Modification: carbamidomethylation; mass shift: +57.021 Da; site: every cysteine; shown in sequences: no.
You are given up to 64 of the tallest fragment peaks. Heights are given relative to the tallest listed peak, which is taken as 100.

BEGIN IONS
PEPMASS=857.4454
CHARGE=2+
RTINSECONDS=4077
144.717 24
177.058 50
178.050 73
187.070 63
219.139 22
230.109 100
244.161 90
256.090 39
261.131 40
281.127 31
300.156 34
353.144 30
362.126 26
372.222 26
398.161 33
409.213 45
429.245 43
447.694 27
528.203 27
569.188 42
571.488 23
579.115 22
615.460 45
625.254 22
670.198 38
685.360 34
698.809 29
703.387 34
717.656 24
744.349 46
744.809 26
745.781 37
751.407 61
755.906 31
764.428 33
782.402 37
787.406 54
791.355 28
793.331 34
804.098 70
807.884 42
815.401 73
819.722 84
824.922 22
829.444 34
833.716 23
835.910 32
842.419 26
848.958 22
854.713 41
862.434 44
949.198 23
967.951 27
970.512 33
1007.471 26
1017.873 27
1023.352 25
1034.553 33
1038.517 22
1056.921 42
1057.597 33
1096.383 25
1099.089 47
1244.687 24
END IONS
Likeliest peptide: GESAAIEALKEWGQPK
Confidence in the match: speculative, 20%
Lower-ranked matches: GESAAIEAIKEWGQPK, speculative, 20%; none of these, tentative, 60%
The sequence fits with Ile and with Leu.
Explained peaks, assuming the first:
* 187.070 = b2
* 256.090 = b3-H2O
* 372.222 = y3
* 398.161 = b5-H2O
* 429.245 = y4
* 755.906 = y14-NH3++
* 842.419 = b9
* 970.512 = b10

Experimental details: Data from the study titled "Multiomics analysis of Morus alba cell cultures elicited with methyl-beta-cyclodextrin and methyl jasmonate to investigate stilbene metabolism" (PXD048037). The sample comes from Morus alba. Experimental condition: material: suspension culture cells; extract: total protein, phenol extraction, tryptic digest. The proteins underwent trypsin digestion. Instrument: 6550 iFunnel Q-TOF LC/MS, CID.